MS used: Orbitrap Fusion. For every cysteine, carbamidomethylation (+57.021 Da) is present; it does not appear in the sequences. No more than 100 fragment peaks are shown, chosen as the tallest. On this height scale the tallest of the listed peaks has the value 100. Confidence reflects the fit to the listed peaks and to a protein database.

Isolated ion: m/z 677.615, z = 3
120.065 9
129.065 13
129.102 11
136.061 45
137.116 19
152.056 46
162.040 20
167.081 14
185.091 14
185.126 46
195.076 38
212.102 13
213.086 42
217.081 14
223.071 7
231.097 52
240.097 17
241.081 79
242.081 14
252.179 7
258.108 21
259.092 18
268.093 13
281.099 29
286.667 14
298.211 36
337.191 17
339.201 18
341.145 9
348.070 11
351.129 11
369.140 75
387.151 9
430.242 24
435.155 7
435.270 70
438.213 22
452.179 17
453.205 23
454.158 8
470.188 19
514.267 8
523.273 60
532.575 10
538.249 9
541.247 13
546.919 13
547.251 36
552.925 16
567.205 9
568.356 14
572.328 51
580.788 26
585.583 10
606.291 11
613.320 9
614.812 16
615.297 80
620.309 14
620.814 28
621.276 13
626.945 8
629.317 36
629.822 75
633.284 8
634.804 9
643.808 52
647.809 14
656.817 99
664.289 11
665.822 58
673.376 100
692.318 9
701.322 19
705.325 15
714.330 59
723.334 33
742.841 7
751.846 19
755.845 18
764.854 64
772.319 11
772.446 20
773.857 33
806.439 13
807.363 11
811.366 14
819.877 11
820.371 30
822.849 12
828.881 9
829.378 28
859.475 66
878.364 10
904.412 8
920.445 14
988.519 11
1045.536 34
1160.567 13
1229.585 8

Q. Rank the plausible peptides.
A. EEQTDTS[+79.9663]DGESVTHHIR[+10.0083]
ID confidence: 99%

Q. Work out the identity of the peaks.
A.
185.126,y1
298.211,y2
435.270,y3
572.328,y4
286.667,y4++
673.376,y5
337.191,y5++
772.446,y6
859.475,y7
430.242,y7++
988.519,y8
1045.536,y9
523.273,y9++
1160.567,y10
580.788,y10++
664.289,y11++
772.319,y13++
822.849,y14++
259.092,b2
387.151,b3
514.267,y9-H2O++
1229.585,y11-H3PO4
615.297,y11-H3PO4++
665.822,y12-H3PO4++
723.334,y13-H3PO4++
773.857,y14-H3PO4++
878.364,y15-NH3++
241.081,b2-H2O
369.140,b3-H2O
470.188,b4-H2O
231.097,a2
217.081,int TD
240.097,int EQ-H2O
258.108,int EQ
242.081,b2-H2O M+1

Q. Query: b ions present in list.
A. b2 and b3.

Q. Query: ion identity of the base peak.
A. m/z 673.376 is labelled y5, which refers to the last 5 residues (THHIR), charge 1+.